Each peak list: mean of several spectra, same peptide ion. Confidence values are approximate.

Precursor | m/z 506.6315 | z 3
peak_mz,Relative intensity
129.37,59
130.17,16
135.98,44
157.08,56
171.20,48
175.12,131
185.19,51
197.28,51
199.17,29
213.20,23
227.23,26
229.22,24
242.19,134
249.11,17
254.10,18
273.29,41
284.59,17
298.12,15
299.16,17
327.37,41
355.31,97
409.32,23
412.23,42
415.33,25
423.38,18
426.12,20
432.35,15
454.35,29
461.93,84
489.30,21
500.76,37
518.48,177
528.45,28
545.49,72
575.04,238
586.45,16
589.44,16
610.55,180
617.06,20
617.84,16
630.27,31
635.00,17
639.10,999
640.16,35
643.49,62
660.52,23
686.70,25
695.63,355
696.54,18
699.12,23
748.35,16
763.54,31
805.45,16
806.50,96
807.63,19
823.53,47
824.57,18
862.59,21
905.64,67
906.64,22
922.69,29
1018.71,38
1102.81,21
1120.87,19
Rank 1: GALGALLVYDITRR 99%
PTMs: none
Formula: C68H116N20O19
Theoretical neutral mass: 1516.8726 Da
Matched intensity: 69%
Bonds covered: 9 of 13
Stretches of unproven order: G1-L3, I11-R13
Identified fragments: 175.12 is y1 +R | 545.49 is y4 +ITR | 273.29 is y4^2+ | 660.52 is y5 +D | 823.53 is y6 +Y | 922.69 is y7 +V | 461.93 is y7^2+ | 518.48 is y8^2+ +L | 575.04 is y9^2+ +L | 610.55 is y10^2+ +A | 639.10 is y11^2+ +G | 242.19 is b3 +GAL | 415.33 is y3-17 | 528.45 is y4-17 | 643.49 is y5-17 | 806.50 is y6-17 | 1018.71 is y8-17 | 695.63 is y12^2+ or b8 | 807.63 is y6-17 isotope | 824.57 is y6 isotope

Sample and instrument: organism=Zea mays. Precursor fragmentation: HCD. Fragment m/z values are accurate only to about 0.5.